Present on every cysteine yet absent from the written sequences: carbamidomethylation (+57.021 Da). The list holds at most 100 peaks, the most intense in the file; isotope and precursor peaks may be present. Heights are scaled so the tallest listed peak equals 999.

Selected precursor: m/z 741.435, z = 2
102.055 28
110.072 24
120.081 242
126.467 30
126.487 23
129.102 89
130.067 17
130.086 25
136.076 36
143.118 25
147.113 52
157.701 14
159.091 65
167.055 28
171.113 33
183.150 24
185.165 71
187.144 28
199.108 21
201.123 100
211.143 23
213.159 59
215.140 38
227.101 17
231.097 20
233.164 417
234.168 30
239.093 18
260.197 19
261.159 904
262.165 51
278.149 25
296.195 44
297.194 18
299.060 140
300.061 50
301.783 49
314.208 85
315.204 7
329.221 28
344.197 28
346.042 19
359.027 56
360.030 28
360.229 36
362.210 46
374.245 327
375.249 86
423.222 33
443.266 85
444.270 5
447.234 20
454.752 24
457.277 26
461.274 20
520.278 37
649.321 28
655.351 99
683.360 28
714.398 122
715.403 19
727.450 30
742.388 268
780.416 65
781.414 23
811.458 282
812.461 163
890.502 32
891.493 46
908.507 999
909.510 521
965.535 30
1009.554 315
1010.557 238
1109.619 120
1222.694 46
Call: IFLVTPPPLDELK (99%)
Modifications: none | Bond coverage: 8 of 12 | From protein: SGNH hydrolase-type esterase domain-containing protein (SMACR_08835, A0A8S8ZB01) | Residues: 166-178 | Protein's organism: Sordaria macrospora | Precursor neutral mass: 1480.855 Da
Peak labels:
147.113  y1
260.197  y2
714.398  y6
811.458  y7
908.507  y8
454.752  y8++
1009.554  y9
261.159  b2
374.245  b3
129.102  y1-H2O
130.086  y1-NH3
890.502  y8-H2O
891.493  y8-NH3
233.164  a2
171.113  int(TP-CO)
183.150  int(PL-CO)
185.165  int(LV-CO)
199.108  int(TP)
201.123  int(VT)
211.143  int(PL)
213.159  int(LV)
296.195  int(LVT-H2O)
314.208  int(LVT)
360.229  int(FLV)
423.222  int(PPLD)
461.274  int(FLVT)
520.278  int(PPPLD)
649.321  int(PPPLDE)
102.055  immonium E
120.081  immonium F
234.168  a2 13C
262.165  b2 13C
375.249  b3 13C
715.403  y6 13C
812.461  y7 13C
909.510  y8 13C
1010.557  y9 13C

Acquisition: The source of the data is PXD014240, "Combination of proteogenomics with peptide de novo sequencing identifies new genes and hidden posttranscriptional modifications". The sample under study is from Sordaria macrospora. Recorded for this sample: strain: R19027 (wild type); genotype: wild type; genome: PRJNA391581; material: mycelium; time: 7 days; medium: BMM liquid medium; method: trypsin digestion, pH 8. Cleavage enzyme: trypsin.